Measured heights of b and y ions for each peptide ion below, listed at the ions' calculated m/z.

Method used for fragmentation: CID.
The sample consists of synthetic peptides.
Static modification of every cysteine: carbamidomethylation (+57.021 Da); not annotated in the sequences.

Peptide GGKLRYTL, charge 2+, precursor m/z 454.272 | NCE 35
132.102 : 30 "y1"; 233.150 : 87 "y2"; 243.145 : 77 "b3"; 256.669 : 16 "b5++"; 333.203 : 17 "y5++"; 338.200 : 131 "b6++"; 356.229 : 168 "b4"; 388.724 : 999 "b7++"
396.213 : 37 "y3"; 397.250 : 901 "y6++"; 425.761 : 328 "y7++"; 512.330 : 136 "b5"; 552.314 : 344 "y4"; 665.398 : 664 "y5"; 675.394 : 150 "b6"; 776.441 : 220 "b7"
793.493 : 30 "y6"; 850.515 : 1 "y7"

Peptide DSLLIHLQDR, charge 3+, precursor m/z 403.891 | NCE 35
145.577 : 1 "y2++"; 175.119 : 91 "y1"; 203.066 : 113 "b2"; 266.148 : 7 "y4++"; 290.146 : 4 "y2"; 316.150 : 53 "b3"; 334.677 : 117 "y5++"; 340.192 : 11 "b6++"
391.219 : 466 "y6++"; 396.734 : 1 "b7++"; 418.204 : 5 "y3"; 429.234 : 58 "b4"; 447.761 : 850 "y7++"; 460.764 : 1 "b8++"; 504.303 : 999 "y8++"; 518.277 : 1 "b9++"
531.289 : 12 "y4"; 542.318 : 9 "b5"; 547.819 : 40 "y9++"; 668.347 : 7 "y5"; 679.377 : 2 "b6"; 781.432 : 2 "y6"; 792.461 : 1 "b7"

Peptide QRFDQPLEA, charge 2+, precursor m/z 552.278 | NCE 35
219.098 : 39 "y2"; 274.135 : 2 "b4++"; 285.167 : 3 "b2"; 332.182 : 12 "y3"; 338.164 : 3 "b5++"; 386.690 : 50 "b6++"; 429.234 : 237 "y4"; 432.235 : 6 "b3"
443.233 : 99 "b7++"; 488.248 : 15 "y8++"; 507.754 : 999 "b8++"; 547.262 : 28 "b4"; 672.320 : 2 "y6"; 675.321 : 174 "b5"; 772.374 : 5 "b6"; 819.388 : 4 "y7"
885.458 : 156 "b7"; 975.489 : 48 "y8"; 1014.500 : 7 "b8"

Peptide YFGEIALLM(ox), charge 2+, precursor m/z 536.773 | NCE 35
166.053 : 223 "y1"; 279.137 : 482 "y2"; 311.139 : 50 "b2"; 368.160 : 22 "b3"; 392.221 : 413 "y3"; 463.258 : 999 "y4"; 497.203 : 260 "b4"; 576.343 : 117 "y5"
610.287 : 413 "b5"; 681.324 : 284 "b6"; 705.385 : 24 "y6"; 762.407 : 75 "y7"; 794.408 : 512 "b7"; 907.492 : 476 "b8"

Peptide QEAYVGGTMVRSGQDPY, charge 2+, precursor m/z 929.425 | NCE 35
258.108 : 2 "b2"; 279.134 : 188 "y2"; 329.146 : 47 "b3"; 394.161 : 87 "y3"; 461.225 : 7 "y8++"; 492.209 : 61 "b4"; 522.219 : 29 "y4"; 577.269 : 6 "y10++"
579.241 : 32 "y5"; 591.277 : 111 "b5"; 634.290 : 26 "y12++"; 640.309 : 19 "b12++"; 648.299 : 64 "b6"; 666.273 : 136 "y6"; 668.819 : 12 "b13++"; 683.825 : 31 "y13++"
705.320 : 18 "b7"; 732.849 : 30 "b14++"; 765.356 : 120 "y14++"; 790.362 : 324 "b15++"; 800.875 : 28 "y15++"; 806.368 : 135 "b8"; 822.374 : 535 "y7"; 838.888 : 791 "b16++"
865.396 : 93 "y16++"; 921.442 : 335 "y8"; 937.408 : 15 "b9"; 1036.477 : 116 "b10"; 1052.483 : 224 "y9"; 1153.531 : 81 "y10"; 1192.578 : 196 "b11"; 1210.552 : 199 "y11"
1267.574 : 999 "y12"; 1279.610 : 44 "b12"; 1336.631 : 38 "b13"; 1366.642 : 276 "y13"; 1464.690 : 98 "b14"; 1529.705 : 107 "y14"; 1579.717 : 420 "b15"; 1600.742 : 75 "y15"
1729.785 : 2 "y16"

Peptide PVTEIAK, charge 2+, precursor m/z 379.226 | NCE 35
147.113 : 35 "y1"; 197.128 : 195 "b2"; 218.150 : 24 "y2"; 281.166 : 2 "y5++"; 298.176 : 24 "b3"; 331.234 : 56 "y3"; 427.219 : 40 "b4"; 460.277 : 33 "y4"
540.303 : 30 "b5"; 561.324 : 999 "y5"; 611.340 : 36 "b6"; 660.393 : 185 "y6"

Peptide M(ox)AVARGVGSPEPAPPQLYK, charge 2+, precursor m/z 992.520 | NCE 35
310.176 : 23 "y2"; 318.148 : 4 "b3"; 389.185 : 3 "b4"; 423.219 : 29 "b9++"; 423.260 : 29 "y3"; 471.745 : 2 "b10++"; 521.782 : 7 "y9++"; 536.266 : 3 "b11++"
545.286 : 37 "b5"; 551.319 : 15 "y4"; 570.308 : 7 "y10++"; 584.793 : 9 "b12++"; 602.308 : 13 "b6"; 613.824 : 8 "y11++"; 620.311 : 19 "b13++"; 642.335 : 7 "y12++"
648.372 : 105 "y5"; 668.838 : 7 "b14++"; 701.376 : 111 "b7"; 717.364 : 34 "b15++"; 720.380 : 11 "y14++"; 745.424 : 999 "y6"; 758.398 : 74 "b8"; 781.393 : 108 "b16++"
798.431 : 40 "y15++"; 816.461 : 25 "y7"; 833.949 : 60 "y16++"; 845.430 : 173 "b9"; 913.514 : 544 "y8"; 919.002 : 28 "y18++"; 1042.557 : 16 "y9"; 1071.525 : 417 "b11"
1139.609 : 168 "y10"; 1168.578 : 23 "b12"; 1226.642 : 72 "y11"; 1239.615 : 959 "b13"; 1283.663 : 156 "y12"; 1336.668 : 83 "b14"; 1382.731 : 17 "y13"; 1439.753 : 65 "y14"
1561.779 : 37 "b16"; 1595.854 : 6 "y15"; 1666.891 : 12 "y16"; 1674.863 : 51 "b17"; 1837.927 : 14 "b18"